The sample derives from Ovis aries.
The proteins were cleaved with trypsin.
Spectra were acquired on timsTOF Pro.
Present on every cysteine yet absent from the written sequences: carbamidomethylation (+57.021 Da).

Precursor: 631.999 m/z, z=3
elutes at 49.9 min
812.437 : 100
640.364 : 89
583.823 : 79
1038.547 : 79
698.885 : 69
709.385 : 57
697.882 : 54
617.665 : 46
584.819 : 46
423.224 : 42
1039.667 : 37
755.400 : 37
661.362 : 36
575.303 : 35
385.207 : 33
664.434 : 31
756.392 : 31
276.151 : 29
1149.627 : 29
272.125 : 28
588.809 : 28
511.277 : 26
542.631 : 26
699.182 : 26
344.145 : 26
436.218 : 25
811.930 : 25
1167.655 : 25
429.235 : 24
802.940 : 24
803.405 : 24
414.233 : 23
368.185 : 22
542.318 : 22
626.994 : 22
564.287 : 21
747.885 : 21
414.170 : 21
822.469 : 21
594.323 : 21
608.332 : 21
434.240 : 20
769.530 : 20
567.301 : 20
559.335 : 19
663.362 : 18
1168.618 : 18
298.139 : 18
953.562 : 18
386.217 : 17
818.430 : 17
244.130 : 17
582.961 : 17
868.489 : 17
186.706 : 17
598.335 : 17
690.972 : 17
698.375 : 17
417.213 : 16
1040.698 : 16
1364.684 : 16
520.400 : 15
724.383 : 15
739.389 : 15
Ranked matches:
#1 [+43.0058]-DLLDDLKSELTGKFEK, probability 80%
Neutral mass: 1892.975 Da
Matched peaks:
244.130,a2
272.125,b2
276.151,y2
344.145,int. LDD
385.207,b3
423.224,y3
434.240,int. TGKF
575.303,y10-NH3 2+
583.823,y10 2+
608.332,y5
640.364,y11 2+
697.882,y12 2+
709.385,y6
755.400,y13 2+
802.940,y14-H2O 2+
811.930,y14 2+
822.469,y7
868.489,y15 2+
1038.547,y9
1149.627,y10-NH3